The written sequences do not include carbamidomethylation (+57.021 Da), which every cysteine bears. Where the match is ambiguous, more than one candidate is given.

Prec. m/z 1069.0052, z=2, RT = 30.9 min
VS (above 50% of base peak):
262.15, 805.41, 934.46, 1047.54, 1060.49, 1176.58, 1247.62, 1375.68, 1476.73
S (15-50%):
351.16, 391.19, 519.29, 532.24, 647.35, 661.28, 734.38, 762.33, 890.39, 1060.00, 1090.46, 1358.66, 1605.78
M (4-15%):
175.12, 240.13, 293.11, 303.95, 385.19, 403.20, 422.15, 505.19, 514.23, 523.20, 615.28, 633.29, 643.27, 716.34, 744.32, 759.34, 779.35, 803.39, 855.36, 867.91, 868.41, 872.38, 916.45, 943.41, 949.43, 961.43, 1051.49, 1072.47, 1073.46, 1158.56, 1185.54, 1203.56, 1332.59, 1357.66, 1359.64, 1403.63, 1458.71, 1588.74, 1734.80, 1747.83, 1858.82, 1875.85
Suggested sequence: [Gln->pyro-Glu]-QKYEETQAELEASQKESR, 99%
Modified residues: cyclisation to pyroglutamate on the N-terminus
Intensity explained: 93%
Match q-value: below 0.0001
Organism: Mus musculus
Order not shown by the fragments: Q1-K2
Ions assigned: y11+ = 1247.62 | y9+ = 1047.54 | y7+ = 805.41 | y10+ = 1176.58 | y13+ = 1476.73 | y8+ = 934.46 | prec-NH3++ = 1060.49 | y12+ = 1375.68 | y2+ = 262.15 | y6+ = 734.38 | prec-H2O++ = 1060.00 | y3+ = 391.19 | b5+ = 661.28 | y4+ = 519.29 | y14+ = 1605.78 | b4+ = 532.24 | b9+ = 1090.46 | b7+ = 890.39 | b6+ = 762.33 | y5+ = 647.35 | y12-NH3+ = 1358.66 | b8+ = 961.43 | b4-H2O+ = 514.23 | b3-H2O+ = 385.19 | b5-H2O+ = 643.27 | y14++ = 803.39 | b11+ = 1332.59 | int YE = 293.11 | b16+ = 1875.85 | b6-H2O+ = 744.32 | b10+ = 1203.56 | y16++ = 949.43 | y12-H2O+ = 1357.66 | int YEE = 422.15 | b7-H2O+ = 872.38 | b8-H2O+ = 943.41 | y15+ = 1734.80 | y1+ = 175.12 | y13-H2O+ = 1458.71 | b9-NH3+ = 1073.46 | b9-H2O+ = 1072.47 | b2+ = 240.13 | y14-NH3+ = 1588.74 | y15++ M+1 = 868.41 | b3+ = 403.20 | b10-H2O+ = 1185.54 | y10-H2O+ = 1158.56 | b12+ = 1403.63 | int YEET = 523.20 | y15++ = 867.91 | y8-H2O+ = 916.45 | a5+ = 633.29 | b16-NH3+ = 1858.82

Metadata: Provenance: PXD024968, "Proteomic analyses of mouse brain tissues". The biological material was derived from Mus musculus. Tissue proteins run briefly into an SDS-PAGE gel, single band excised, trypsin digested; label-free shotgun LC-MS/MS on a Q Exactive HF; Mascot search against mouse SwissProt. Proteins were subjected to digestion with trypsin. Measured on Q Exactive HF (HCD).